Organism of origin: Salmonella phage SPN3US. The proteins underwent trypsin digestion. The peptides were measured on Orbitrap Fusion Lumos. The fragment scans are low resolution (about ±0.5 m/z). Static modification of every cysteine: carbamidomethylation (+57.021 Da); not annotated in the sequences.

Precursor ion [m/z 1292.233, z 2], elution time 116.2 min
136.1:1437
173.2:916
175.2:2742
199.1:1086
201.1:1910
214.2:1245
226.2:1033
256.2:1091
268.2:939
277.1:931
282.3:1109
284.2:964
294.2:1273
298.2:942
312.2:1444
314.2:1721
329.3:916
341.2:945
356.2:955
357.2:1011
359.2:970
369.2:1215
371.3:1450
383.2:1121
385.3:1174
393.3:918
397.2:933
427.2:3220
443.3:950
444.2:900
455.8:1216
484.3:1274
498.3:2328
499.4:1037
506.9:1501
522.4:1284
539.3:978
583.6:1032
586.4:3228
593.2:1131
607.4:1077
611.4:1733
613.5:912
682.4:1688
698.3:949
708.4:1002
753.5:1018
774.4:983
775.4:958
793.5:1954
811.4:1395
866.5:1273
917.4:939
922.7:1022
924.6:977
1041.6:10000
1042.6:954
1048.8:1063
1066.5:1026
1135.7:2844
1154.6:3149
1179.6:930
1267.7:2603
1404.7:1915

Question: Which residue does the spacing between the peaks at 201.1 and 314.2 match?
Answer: Taking the difference yields 113.1, in agreement with leucine or isoleucine (L/I), residue mass 113.1.

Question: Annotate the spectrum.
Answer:
173.2  a2
175.2  y1
201.1  b2
314.2  b3
383.2  a4
393.3  b4-H2O
484.3  a5
586.4  y5
607.4  b6-H2O
793.5  b8-H2O
811.4  b8
922.7  y17 2+
924.6  b9
1041.6  y9
1042.6  y9 13C
1066.5  b11
1135.7  y21 2+
1154.6  y10
1179.6  b12
1267.7  y11
1404.7  y12

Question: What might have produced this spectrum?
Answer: SLLPTLDAIAALHLLPENDVAQLR
Certainty: 0.98

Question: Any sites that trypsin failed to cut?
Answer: No.